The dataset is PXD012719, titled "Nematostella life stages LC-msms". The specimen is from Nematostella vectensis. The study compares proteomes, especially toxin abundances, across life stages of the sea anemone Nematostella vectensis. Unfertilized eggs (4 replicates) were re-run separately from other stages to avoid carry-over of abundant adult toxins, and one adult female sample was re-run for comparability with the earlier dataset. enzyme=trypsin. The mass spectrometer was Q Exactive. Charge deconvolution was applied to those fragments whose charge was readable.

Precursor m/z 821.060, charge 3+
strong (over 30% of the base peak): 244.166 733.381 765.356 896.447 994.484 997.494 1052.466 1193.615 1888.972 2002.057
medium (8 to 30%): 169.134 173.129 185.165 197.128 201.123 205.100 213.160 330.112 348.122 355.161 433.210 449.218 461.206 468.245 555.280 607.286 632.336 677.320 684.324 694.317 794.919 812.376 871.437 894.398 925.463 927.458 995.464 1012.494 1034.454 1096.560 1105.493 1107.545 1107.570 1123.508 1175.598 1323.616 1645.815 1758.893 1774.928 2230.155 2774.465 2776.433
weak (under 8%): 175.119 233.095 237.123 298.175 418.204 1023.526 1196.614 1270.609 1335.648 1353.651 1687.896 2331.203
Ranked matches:
- TVMENTLVGYC[Carbamidomethyl]PVTYTTLNER, 0.99
Modified residues: carbamidomethylation on C11
Molecular formula: C106H169N27O36S2
Calculated mass: 2460.1665 Da
Backbone bonds with an ion: 11 of 20
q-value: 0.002
From protein: Vitellogenin (NEMVEDRAFT_v1g205229, A7S177)
Protein positions: 225-245
Species: Nematostella vectensis
Termini: one end was not made by the enzyme
Stretches of unproven order: T1-V2, M3-E4, N5-Y10, T17-L18, N19-E20
Annotated peaks: 175.119 (y1 +R), 418.204 (y3 +NE), 632.336 (y5 +TL), 733.381 (y6 +T), 896.447 (y7 +Y), 997.494 (y8 +T), 1096.560 (y9 +V), 1193.615 (y10 +P), 1353.651 (y11 +C[Carbamidomethyl]), 677.320 (y11++), 201.123 (b2 +TV), 461.206 (b4 +ME), 1175.598 (y10-H2O), 927.458 (b9-H2O), 173.129 (a2), 433.210 (a4), 298.175 (internal-PVT)